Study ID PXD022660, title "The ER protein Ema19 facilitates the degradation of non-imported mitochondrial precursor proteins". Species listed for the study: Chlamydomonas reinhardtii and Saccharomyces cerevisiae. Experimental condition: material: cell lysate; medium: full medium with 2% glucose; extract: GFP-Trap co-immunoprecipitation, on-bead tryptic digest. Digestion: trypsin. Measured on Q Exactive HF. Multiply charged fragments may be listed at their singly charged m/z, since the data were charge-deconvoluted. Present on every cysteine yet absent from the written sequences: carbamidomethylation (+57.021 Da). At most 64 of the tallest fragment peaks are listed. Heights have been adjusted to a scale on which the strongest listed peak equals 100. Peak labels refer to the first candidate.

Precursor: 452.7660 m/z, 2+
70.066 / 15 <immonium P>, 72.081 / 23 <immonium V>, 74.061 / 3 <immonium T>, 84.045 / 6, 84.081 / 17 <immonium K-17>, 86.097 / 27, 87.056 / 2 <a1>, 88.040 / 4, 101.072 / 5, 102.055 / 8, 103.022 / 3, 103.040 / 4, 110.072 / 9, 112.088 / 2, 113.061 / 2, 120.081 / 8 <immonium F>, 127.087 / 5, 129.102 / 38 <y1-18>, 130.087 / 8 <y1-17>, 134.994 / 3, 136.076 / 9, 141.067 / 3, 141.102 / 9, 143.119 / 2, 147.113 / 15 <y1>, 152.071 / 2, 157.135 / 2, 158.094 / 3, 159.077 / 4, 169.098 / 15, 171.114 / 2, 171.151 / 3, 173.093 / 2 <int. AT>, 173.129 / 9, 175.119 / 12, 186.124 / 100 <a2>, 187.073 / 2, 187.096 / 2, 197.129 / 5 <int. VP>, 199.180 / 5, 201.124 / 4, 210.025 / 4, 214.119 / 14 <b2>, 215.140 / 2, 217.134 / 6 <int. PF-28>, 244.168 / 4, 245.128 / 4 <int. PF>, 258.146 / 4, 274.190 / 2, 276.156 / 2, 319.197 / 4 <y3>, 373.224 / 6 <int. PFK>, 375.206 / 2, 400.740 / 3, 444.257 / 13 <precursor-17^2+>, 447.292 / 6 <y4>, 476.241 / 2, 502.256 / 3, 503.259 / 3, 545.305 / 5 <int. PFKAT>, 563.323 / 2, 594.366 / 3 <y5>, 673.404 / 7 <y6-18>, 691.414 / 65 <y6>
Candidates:
- NVPFKATK | almost certain
Calculated monoisotopic mass: 903.5178 Da
Mass error: -0.4 ppm
Share of listed intensity explained: 65%
Cleavages seen: 5 of 7
Taxon: Saccharomyces cerevisiae
Termini: one end was not made by the enzyme